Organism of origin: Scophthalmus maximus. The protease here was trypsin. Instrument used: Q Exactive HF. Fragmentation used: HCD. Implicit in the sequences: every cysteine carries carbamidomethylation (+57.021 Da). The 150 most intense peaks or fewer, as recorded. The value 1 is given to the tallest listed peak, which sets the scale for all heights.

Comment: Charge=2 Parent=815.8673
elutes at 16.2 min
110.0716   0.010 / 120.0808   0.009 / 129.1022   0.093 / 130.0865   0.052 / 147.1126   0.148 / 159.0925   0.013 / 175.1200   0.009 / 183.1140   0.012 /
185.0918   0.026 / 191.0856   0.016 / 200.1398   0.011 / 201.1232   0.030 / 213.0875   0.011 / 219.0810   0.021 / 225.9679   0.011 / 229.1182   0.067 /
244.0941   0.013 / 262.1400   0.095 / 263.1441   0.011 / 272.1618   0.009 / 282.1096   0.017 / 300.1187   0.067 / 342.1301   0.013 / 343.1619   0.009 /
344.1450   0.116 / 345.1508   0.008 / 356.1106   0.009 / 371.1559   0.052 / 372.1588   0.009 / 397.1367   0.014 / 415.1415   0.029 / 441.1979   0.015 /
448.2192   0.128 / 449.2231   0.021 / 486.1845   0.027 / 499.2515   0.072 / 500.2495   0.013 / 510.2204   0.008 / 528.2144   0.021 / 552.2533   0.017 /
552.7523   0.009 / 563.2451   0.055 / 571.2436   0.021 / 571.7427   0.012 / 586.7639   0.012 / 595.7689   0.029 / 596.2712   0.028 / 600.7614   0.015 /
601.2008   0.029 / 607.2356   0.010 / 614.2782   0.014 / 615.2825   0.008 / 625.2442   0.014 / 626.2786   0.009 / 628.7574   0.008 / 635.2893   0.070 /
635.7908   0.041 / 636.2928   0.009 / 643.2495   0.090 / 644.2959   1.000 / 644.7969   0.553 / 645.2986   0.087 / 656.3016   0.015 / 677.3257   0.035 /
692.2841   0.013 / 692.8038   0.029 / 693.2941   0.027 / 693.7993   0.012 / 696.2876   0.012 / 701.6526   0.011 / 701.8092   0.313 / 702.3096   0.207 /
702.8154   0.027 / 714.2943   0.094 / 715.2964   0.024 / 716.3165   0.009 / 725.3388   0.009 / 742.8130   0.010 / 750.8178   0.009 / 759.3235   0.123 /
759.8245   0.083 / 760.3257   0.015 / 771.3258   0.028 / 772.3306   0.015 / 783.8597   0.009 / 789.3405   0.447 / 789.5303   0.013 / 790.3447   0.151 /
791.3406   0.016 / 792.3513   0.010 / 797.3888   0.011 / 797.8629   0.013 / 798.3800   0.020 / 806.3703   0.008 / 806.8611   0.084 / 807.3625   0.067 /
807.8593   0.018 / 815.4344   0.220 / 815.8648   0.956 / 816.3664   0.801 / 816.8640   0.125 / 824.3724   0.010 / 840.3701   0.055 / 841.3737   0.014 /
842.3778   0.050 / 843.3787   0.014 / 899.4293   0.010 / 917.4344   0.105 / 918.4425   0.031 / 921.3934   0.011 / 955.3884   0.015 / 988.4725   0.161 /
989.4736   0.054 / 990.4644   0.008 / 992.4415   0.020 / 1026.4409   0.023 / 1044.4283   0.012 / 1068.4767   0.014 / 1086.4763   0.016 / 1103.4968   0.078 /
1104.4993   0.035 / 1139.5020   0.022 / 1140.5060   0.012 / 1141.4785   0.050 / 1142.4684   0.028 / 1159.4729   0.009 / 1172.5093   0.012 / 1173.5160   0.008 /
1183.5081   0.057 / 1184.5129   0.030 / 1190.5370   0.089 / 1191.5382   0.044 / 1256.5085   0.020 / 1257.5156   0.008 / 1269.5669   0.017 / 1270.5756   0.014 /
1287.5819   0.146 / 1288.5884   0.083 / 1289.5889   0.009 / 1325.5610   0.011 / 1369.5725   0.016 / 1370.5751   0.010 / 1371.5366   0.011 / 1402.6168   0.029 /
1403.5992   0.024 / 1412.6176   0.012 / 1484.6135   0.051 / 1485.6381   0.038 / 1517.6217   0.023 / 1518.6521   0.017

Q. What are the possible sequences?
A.
  IDDPSDAKPEDWDK (99%)

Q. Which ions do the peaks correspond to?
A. 644.2959 -> y11++; 815.8648 -> prec++; 816.3664 -> prec++ isotope; 644.7969 -> y11++ isotope; 789.3405 -> y6; 701.8092 -> y12++; 702.3096 -> y12++ isotope; 988.4725 -> y8; 790.3447 -> y6 isotope; 147.1126 -> y1; 1287.5819 -> y11; 448.2192 -> y3; 816.8640 -> prec++ 2nd isotope; 759.3235 -> y13++; 344.1450 -> b3; 917.4344 -> y7; 262.1400 -> y2; 714.2943 -> b7; 129.1022 -> y1-H2O; 643.2495 -> b6; 1190.5370 -> y10; 645.2986 -> y11++ 2nd isotope; 806.8611 -> prec-H2O++; 759.8245 -> y13++ isotope; 1288.5884 -> y11 isotope; 1103.4968 -> y9; 499.2515 -> int PSDAK; 635.2893 -> y11-H2O++; 300.1187 -> int DPS; 807.3625 -> prec-H2O++ isotope; 229.1182 -> b2; 1183.5081 -> b11; 563.2451 -> y4; 989.4736 -> y8 isotope; 371.1559 -> int PSDA; 130.0865 -> y1-NH3; 1484.6135 -> b13; 1191.5382 -> y10 isotope; 635.7908 -> y11-H2O++ isotope; 1104.4993 -> y9 isotope; 918.4425 -> y7 isotope; 1184.5129 -> b11 isotope; 201.1232 -> a2; 1402.6168 -> y12; 692.8038 -> y12-H2O++; 595.7689 -> y10++; 771.3258 -> y6-H2O; 596.2712 -> y10++ isotope; 693.2941 -> y12-NH3++; 702.8154 -> y12++ 2nd isotope; 185.0918 -> int PS; 715.2964 -> b7 isotope; 449.2231 -> y3 isotope; 807.8593 -> prec-H2O++ 2nd isotope; 552.2533 -> y9++; 282.1096 -> int DPS-H2O; 1269.5669 -> y11-H2O; 1086.4763 -> y9-NH3; 441.1979 -> b4; 760.3257 -> y13++ 2nd isotope; 772.3306 -> y6-H2O isotope; 625.2442 -> b6-H2O; 1270.5756 -> y11-H2O isotope; 1068.4767 -> b10; 342.1301 -> int PED; 692.2841 -> y5; 159.0925 -> imm. W; 696.2876 -> b7-H2O; 693.7993 -> y12-NH3++ isotope; 586.7639 -> y10-H2O++; 1172.5093 -> y10-H2O; 213.0875 -> int DP; 263.1441 -> y2 isotope; 200.1398 -> int AK; 742.8130 -> b13++; 824.3724 -> b8-H2O; 899.4293 -> y7-H2O; 552.7523 -> y9++ isotope; 372.1588 -> int PSDA isotope; 1289.5889 -> y11 2nd isotope; 636.2928 -> y11-H2O++ 2nd isotope; 1173.5160 -> y10-H2O isotope; 510.2204 -> b5-H2O; 345.1508 -> b3 isotope
Apparently also in the isolation window: M[+15.9949]ASGEFAEDPCSSVK [z=2] - 219.0810 -> b2; 677.3257 -> y6; 792.3513 -> y7; 921.3934 -> y8; 1139.5020 -> y10; 1325.5610 -> y12